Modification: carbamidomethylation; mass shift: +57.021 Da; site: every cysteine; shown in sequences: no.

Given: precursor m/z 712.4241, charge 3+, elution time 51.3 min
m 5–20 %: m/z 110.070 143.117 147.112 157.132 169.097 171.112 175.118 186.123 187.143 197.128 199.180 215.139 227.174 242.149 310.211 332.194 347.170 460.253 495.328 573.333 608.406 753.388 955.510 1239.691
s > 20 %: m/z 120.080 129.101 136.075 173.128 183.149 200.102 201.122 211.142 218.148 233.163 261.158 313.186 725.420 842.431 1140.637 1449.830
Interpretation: IFAQLLPLVGKLPAAGEAQKA
Confidence: confident
Other candidates: none close
PTMs: none; Formula: C100H167N25O26; Monoisotopic mass: 2134.2514 Da; Precursor mass error: -0.4 ppm; Share of listed intensity explained: 74%; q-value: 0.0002; Measured neutral mass: 2134.250 Da
Labelled peaks: y2 (218.148), y9 (842.431), y10 (955.510), y12 (1140.637), y13 (1239.691), y15 (1449.830), y15^2+ (725.420), b2 (261.158), b3 (332.194), b4 (460.253), b5 (573.333), y2-NH3 (201.122), a2 (233.163), internal PA (169.097), internal LP-CO (183.149), internal GK (186.123), internal LL-CO (199.180), internal AQ (200.102), internal LP (211.142), internal LL (227.174), internal QL (242.149), internal PLV (310.211), internal AQL (313.186), internal FAQ (347.170), internal PLVGK (495.328), internal PLVGKL (608.406), imm(F) (120.080)

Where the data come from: Experimental condition: organism: human gut metagenome; material: feces (ex vivo cultured gut microbiota). Protein digestion was performed with trypsin. Mass spectrometer: Orbitrap Exploris 480. Fragmentation method: HCD.